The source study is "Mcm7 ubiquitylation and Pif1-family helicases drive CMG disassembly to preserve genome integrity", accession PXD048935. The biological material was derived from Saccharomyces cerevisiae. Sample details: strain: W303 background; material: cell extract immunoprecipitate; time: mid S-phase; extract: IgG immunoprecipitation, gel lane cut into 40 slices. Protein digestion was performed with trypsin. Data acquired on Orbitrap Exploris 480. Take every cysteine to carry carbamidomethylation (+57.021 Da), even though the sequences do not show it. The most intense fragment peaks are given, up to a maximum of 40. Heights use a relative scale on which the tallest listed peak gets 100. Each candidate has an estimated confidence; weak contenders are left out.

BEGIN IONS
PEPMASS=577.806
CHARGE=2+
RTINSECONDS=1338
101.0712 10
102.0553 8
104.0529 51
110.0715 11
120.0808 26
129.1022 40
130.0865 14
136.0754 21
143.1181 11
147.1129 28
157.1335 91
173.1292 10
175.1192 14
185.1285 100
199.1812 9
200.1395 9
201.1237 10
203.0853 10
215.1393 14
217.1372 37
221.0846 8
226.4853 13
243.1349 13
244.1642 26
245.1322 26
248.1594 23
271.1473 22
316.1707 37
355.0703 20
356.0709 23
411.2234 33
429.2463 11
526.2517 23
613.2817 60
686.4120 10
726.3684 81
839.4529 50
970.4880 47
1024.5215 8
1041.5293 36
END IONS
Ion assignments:
ion	m/z
imm(M)	104.0529
y1-H2O	129.1022
y1-NH3	130.0865
imm(Y)	136.0754
y1	147.1129
a2	157.1335
internal LS-CO	173.1292
b2	185.1285
internal LS	201.1237
internal AM	203.0853
internal ML-CO	217.1372
internal ML	245.1322
y2	248.1594
b3	316.1707
y3	411.2234
y4	526.2517
y5	613.2817
y6	726.3684
y7	839.4529
y8	970.4880
y9	1041.5293
Interpretation: IAMLLSDYTK
Reliability: 90%
Other possibilities: none in contention
Formula: C52H87N11O16S; Theoretical neutral mass: 1153.6053 Da; Explained intensity: 76%; Backbone bonds with an ion: 9 of 9; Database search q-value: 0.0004; Taxon: Saccharomyces cerevisiae; Residues the ladder does not order: none